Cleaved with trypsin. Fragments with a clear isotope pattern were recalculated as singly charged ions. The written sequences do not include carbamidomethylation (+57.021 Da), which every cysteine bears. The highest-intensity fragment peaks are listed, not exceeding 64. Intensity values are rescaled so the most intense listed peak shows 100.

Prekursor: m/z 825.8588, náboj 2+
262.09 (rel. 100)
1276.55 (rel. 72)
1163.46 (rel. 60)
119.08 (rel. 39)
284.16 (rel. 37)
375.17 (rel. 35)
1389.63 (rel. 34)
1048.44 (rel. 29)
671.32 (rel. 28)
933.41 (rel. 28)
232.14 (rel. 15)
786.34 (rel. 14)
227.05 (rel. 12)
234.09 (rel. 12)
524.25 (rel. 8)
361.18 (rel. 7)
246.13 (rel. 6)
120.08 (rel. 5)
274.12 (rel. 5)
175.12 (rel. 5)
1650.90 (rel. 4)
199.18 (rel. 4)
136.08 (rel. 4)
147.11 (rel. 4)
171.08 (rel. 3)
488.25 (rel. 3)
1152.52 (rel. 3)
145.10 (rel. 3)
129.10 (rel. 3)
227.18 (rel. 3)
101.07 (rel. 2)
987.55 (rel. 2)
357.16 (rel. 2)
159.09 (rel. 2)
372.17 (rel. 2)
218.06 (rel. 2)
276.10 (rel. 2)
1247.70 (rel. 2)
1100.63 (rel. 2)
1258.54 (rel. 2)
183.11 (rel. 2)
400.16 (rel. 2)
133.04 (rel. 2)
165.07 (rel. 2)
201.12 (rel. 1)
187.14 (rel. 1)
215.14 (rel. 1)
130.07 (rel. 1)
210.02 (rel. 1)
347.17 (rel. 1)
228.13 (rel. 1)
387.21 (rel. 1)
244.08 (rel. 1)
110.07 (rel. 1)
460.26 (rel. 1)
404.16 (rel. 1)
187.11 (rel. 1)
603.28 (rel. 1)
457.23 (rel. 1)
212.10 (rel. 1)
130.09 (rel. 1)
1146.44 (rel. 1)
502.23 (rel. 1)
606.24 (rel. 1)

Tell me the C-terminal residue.
Residue: arginine (R).

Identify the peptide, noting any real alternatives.
TCILDDFDFYEGR
Posterior probability: 99%

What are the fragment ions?
262.09 b2
1276.55 y10
1163.46 y9
375.17 b3
1389.63 y11
1048.44 y8
671.32 y5
933.41 y7
232.14 y2
786.34 y6
234.09 a2
524.25 y4
361.18 y3
246.13 int. CI-CO
120.08 imm F
274.12 int. CI
175.12 y1
199.18 int. IL-CO
136.08 imm Y
488.25 b4
227.18 int. IL
357.16 b3-H2O
1258.54 y10-H2O
133.04 imm C(cam)
347.17 a3
387.21 int. CIL
244.08 b2-H2O
460.26 a4
603.28 b5
457.23 int. ILDD
1146.44 y9-NH3
502.23 int. CILD

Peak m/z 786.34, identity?
m/z 786.34 is y6: the last 6 residues (DFYEGR), charge 1+.

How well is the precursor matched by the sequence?
The m/z calculates to 825.8589, so the error is -0.1 ppm.

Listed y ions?
y1, y2, y3, y4, y5, y6, y7, y8, y9, y10 and y11.

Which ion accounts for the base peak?
The signal at m/z 262.09 is annotated b2: the first 2 residues (TC), charge 1+.